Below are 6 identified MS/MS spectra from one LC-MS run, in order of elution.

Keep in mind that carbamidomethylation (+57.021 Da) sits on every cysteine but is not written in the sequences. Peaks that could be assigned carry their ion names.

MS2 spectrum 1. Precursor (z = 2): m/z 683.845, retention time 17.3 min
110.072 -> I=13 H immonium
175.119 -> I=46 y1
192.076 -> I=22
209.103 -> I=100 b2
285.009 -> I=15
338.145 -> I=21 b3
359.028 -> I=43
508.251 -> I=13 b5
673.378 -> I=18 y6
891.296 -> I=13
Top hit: AHEGLADAEAARR - 0.90
Mods: none | Stretches of unproven order: A1-H2, G4-L5, A6-D7, A8-R12

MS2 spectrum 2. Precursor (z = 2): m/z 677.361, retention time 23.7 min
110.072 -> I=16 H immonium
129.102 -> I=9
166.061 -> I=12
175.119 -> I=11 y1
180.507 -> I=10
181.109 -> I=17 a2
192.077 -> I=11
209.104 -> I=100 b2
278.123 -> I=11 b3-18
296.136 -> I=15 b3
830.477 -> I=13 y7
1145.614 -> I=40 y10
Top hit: AHSLDKDEVIAR - 0.90
Mods: none | Stretches of unproven order: A1-H2, L4-D5, K6-A11

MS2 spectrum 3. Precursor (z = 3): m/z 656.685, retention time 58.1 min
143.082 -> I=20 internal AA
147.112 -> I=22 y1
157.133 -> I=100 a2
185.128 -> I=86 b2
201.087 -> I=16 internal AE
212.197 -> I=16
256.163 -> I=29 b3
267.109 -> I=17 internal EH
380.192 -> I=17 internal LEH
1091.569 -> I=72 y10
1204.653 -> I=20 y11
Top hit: LAAELEHLSTTGREEIAK - 0.90
Mods: none | Stretches of unproven order: L1-A2, E4-H7, S9-A17

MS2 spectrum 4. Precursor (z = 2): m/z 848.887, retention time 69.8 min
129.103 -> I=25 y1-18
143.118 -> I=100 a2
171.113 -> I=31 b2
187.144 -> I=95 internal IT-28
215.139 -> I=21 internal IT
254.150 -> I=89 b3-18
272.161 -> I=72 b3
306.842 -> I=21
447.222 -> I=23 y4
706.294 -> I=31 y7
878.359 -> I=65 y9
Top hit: GITIDATFGDSGDADNK - 0.90
Mods: none | Stretches of unproven order: G1-I2, I4-F8, G9-D10, S11-D13, A14-K17

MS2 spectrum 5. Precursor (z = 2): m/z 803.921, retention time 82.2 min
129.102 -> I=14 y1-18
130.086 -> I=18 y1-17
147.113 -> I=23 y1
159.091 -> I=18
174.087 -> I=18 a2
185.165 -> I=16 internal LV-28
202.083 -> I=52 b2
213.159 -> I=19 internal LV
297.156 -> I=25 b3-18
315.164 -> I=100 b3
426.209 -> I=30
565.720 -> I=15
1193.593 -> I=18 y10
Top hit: NSLVVDDDYQVLVK - 0.90
Mods: none | Stretches of unproven order: N1-S2, V5-V13

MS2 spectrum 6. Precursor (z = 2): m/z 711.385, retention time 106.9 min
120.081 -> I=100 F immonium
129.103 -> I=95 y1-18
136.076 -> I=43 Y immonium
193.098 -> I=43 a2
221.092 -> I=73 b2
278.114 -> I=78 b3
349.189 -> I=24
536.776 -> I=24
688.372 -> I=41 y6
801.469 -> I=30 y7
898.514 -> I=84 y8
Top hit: GYGVFPIGGQWLK - 0.90
Mods: none | Stretches of unproven order: G1-Y2, V4-F5, G8-K13

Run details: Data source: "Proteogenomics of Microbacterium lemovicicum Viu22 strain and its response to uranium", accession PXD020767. Biological source: Microbacterium sp. LEw-1055. Experimental condition: strain: Viu22. Digestion protease: trypsin. Measurements were performed with Q Exactive HF as the instrument.